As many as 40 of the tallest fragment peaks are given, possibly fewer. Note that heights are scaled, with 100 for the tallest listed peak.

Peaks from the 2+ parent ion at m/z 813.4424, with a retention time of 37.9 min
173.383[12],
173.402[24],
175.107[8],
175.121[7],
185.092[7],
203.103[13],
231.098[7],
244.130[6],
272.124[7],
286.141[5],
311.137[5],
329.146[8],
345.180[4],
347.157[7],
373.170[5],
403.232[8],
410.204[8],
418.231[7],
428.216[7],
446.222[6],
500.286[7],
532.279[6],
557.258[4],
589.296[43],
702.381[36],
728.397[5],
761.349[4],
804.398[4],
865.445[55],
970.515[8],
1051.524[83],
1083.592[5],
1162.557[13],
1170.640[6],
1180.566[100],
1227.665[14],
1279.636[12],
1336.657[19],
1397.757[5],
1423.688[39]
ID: VEGIGSIEIEVPRVE, 90%
Modified residues: none | Theoretical neutral mass: 1624.8672 Da | Bonds covered: 9 of 14 | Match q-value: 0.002 | From protein: Trigger factor (tig, A0A0D8FY46) | Precursor neutral mass: 1624.870 Da | Stretches of unproven order: V1-E2, E8-I9, E10-V11, R13-E15
Fragment assignments: y11 = 1227.665, y3 = 403.232, y8 = 970.515, y4 = 500.286, y10 = 1170.640, y6 = 728.397, y9 = 1083.592, y13 = 1397.757, b3 = 286.141

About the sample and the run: Source species: Ferrimicrobium acidiphilum DSM 19497. Sample details: run type: fraction series; strain: DSM 19497; material: cells; fraction: basic reverse phase fraction 09. The protease here was trypsin. Measured on Orbitrap Fusion (HCD).